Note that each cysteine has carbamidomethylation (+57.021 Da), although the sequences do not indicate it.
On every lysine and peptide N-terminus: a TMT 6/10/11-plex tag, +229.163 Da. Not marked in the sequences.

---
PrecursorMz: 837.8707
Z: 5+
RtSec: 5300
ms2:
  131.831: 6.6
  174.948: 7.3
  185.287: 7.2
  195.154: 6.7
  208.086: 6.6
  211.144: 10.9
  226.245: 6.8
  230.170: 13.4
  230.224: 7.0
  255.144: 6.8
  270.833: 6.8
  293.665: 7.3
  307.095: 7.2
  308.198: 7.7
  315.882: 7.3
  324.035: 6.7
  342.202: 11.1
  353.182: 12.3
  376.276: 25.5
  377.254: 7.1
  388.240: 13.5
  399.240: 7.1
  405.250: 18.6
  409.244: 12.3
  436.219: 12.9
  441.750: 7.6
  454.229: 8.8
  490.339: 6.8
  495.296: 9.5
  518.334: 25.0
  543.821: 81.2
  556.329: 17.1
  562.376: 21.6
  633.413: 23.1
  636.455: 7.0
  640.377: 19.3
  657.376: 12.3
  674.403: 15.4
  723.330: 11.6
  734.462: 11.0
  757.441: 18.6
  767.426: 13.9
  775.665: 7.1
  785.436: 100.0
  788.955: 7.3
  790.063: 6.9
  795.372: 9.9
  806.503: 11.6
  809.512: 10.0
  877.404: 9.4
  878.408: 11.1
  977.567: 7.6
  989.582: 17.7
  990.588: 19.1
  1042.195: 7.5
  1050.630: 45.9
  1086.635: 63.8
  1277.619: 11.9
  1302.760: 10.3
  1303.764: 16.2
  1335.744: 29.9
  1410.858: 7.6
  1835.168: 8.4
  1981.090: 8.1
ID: ASPATQPPPLLPPSATGPDATVGGPAPTPLLPPSATASVK
Certainty: highly likely, 90%
Not ruled out: none close
Molecular formula: C184[13C]8H312N44[15N]2O57 | Monoisotopic mass: 4184.3139 Da | Mass error: +0.8 ppm | Share of listed intensity explained: 60% | Backbone bonds with an ion: 11 of 39 | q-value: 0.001 | Measured neutral mass: 4184.317 Da | Order taken from the database: A1-S2, P3-A4, P7-L11, P12-L31, P33-A35, S38-V39
Peak annotations: [(376.28, "y1+"), (562.38, "y3+"), (633.41, "y4+"), (734.46, "y5+"), (989.58, "y8+"), (495.30, "y8++"), (1086.64, "y9+"), (543.82, "y9++"), (388.24, "b2+"), (556.33, "b4+"), (657.38, "b5+"), (785.44, "b6+"), (1302.76, "b11+"), (767.43, "b6-H2O+"), (757.44, "a6+"), (211.14, "int. PL"), (308.20, "int. PPL"), (353.18, "int. PPSA"), (405.25, "int. PPPL"), (409.24, "int. PTPL"), (454.23, "int. PPSAT"), (518.33, "int. PPPLL"), (230.17, "whole tag"), (990.59, "y8+ 13C"), (1303.76, "b11+ 13C")]

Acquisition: The study's record names Homo sapiens and Bos taurus. Proteolysis was carried out with trypsin. Recorded with HCD fragmentation (instrument: Orbitrap Fusion Lumos).